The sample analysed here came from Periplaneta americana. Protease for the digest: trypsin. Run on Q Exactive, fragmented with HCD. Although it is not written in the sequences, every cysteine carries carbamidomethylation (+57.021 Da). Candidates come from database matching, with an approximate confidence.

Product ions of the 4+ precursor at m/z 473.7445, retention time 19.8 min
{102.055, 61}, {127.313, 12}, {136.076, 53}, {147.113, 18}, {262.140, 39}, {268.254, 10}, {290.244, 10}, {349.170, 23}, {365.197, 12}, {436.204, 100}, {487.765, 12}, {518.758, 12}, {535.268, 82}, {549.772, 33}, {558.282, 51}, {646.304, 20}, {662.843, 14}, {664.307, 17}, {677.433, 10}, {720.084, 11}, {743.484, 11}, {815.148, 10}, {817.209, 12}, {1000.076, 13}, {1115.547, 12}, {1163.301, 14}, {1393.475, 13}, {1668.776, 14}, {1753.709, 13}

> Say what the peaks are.
147.11	y1 +K
262.14	y2 +D
349.17	y3 +S
436.20	y4 +S
535.27	y5 +V
664.31	y6 +E
365.20	b3 +LNH
1115.55	b9
558.28	b9 2+
646.30	y6-H2O
518.76	y9-H2O 2+
549.77	b9-NH3 2+
102.06	Imm-E
136.08	Imm-Y

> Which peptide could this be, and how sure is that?
- LNHKPFTYNIEVSSDK	99%

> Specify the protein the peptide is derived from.
Allergen Cr-PI (Q25641), residues 482 to 497 (other genes whose proteins hold it: 7).